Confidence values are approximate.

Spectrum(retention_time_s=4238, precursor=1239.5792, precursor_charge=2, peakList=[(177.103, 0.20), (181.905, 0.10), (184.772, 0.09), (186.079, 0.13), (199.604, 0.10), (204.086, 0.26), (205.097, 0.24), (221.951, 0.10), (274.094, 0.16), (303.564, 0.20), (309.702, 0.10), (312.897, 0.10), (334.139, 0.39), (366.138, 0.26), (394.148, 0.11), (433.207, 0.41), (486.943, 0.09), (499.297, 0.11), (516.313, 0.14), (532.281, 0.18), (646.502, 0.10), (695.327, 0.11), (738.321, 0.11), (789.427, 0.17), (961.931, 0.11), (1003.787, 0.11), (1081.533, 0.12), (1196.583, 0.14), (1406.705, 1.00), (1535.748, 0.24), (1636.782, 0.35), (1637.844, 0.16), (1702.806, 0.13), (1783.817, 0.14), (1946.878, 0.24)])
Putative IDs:
  GFEVVYM(ox)TEPIDEYC(pam)VQQLK	almost certain, 99%
Molecular formula: C111H168N24O36S2; Theoretical neutral mass: 2477.1495 Da; Error: -2.3 ppm; Backbone bonds with an ion: 11 of 19; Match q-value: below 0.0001; Observed mass: 2477.144 Da
Fragment annotation:
y4 516.313
y6 789.427
y8 1081.533
y11 1406.705
y12 1535.748
y13 1636.782
y14 1783.817
y15 1946.878
b2 205.097
b3 334.139
b4 433.207
b5 532.281
a2 177.103

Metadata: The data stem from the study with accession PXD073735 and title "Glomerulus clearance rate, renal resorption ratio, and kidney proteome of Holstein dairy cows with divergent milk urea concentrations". The sample originates from Bos taurus. Conditions of this sample: strain: German Holstein; material: kidney cortex and medulla; medium: total mixed ration, 15% crude protein. Digest: trypsin. Note that the instrument was Q Exactive HF.